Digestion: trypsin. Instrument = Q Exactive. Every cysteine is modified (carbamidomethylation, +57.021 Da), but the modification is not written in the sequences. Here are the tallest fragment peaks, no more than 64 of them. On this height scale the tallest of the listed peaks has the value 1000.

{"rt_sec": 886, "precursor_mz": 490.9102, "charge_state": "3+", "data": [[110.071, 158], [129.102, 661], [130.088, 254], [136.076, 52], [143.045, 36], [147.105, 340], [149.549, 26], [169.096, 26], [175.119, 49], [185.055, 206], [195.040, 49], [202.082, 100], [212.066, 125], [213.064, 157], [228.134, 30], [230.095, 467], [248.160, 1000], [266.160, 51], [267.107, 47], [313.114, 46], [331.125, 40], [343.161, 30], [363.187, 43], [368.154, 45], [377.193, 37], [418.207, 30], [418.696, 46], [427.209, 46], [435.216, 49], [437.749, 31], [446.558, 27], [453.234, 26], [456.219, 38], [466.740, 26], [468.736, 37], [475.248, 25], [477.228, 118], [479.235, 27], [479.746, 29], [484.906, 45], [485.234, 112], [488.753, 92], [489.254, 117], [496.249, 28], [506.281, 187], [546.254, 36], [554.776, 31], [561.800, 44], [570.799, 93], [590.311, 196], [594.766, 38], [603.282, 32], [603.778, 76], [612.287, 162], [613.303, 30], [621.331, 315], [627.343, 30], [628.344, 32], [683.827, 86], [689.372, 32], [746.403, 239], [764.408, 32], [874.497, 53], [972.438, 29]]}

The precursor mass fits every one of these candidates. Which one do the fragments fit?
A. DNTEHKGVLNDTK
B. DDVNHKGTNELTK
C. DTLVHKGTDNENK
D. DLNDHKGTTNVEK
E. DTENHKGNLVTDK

Which one? A, DNTEHKGVLNDTK.

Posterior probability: 99%
Assignments:
  110.07 immonium H
  129.10 y1-H2O
  130.09 y1-NH3
  202.08 a2
  212.07 b2-H2O
  228.13 int. LN
  248.16 y2
  266.16 int. HK
  267.11 int. EH
  313.11 b3-H2O
  331.13 b3
  343.16 int. LND
  363.19 y3
  368.15 int. TEH
  437.75 y8^2
  477.23 y4
  484.91 prec-H2O^3
  485.23 prec-NH3^3
  488.75 b9-H2O^2
  496.25 int. TEHK
  506.28 y9^2
  546.25 b10-NH3^2
  554.78 b10^2
  561.80 y10-H2O^2
  570.80 y10^2
  590.31 y5
  603.28 b11-H2O^2
  603.78 b11-NH3^2
  612.29 b11^2
  621.33 y11^2
  689.37 y6
  746.40 y7
  874.50 y8